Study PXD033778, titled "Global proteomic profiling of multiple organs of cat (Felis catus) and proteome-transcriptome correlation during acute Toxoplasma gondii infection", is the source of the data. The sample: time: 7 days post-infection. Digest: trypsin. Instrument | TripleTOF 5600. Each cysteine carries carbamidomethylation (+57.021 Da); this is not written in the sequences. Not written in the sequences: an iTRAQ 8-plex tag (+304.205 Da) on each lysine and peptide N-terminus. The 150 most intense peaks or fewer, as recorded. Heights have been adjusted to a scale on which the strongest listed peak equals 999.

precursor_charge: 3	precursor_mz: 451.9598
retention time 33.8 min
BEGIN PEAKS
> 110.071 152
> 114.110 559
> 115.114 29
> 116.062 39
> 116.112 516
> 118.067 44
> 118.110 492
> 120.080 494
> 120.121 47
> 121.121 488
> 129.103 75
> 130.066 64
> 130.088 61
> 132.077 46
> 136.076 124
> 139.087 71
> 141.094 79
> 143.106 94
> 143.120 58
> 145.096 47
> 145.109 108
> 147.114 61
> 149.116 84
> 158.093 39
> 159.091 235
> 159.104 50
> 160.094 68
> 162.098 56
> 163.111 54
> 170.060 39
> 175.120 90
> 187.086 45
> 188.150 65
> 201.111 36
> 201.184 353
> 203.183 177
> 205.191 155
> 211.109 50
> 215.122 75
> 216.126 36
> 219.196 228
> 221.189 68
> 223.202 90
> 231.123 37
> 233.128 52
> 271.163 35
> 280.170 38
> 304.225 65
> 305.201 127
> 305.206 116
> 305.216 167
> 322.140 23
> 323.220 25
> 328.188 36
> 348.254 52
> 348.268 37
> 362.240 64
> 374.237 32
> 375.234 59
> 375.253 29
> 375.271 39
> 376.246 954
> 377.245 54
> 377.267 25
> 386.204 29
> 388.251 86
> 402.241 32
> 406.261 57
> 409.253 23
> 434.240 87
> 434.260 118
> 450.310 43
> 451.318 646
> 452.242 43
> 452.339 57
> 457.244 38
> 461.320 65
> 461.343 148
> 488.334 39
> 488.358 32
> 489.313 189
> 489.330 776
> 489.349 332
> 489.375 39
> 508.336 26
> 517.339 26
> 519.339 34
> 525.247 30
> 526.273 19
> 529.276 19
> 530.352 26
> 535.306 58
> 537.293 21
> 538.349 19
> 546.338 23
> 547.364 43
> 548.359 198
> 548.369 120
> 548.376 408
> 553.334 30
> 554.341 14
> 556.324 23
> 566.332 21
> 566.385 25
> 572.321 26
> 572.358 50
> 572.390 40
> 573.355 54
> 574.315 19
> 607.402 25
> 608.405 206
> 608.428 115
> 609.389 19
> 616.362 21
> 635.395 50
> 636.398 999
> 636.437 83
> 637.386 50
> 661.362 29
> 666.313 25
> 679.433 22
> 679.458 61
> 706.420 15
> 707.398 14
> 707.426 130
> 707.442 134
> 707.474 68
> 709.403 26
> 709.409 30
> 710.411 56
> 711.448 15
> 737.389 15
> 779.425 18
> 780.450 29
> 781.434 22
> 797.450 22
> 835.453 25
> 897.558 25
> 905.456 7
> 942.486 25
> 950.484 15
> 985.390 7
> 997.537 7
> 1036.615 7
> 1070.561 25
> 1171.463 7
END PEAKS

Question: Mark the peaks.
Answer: {"548.369": "y2 +PK", "376.246": "b1 +A", "489.330": "b2 +L", "636.398": "b3 +F", "707.442": "b4 +A", "348.254": "a1", "461.343": "a2", "608.405": "a3", "114.110": "reporter ion", "115.114": "reporter ion", "116.112": "reporter ion", "118.110": "reporter ion", "120.121": "reporter ion", "121.121": "reporter ion"}

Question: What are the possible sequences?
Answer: ALFAVPK
Probability: 85%
Competing matches: something else (15%)

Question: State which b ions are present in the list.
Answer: b1, b2, b3 and b4.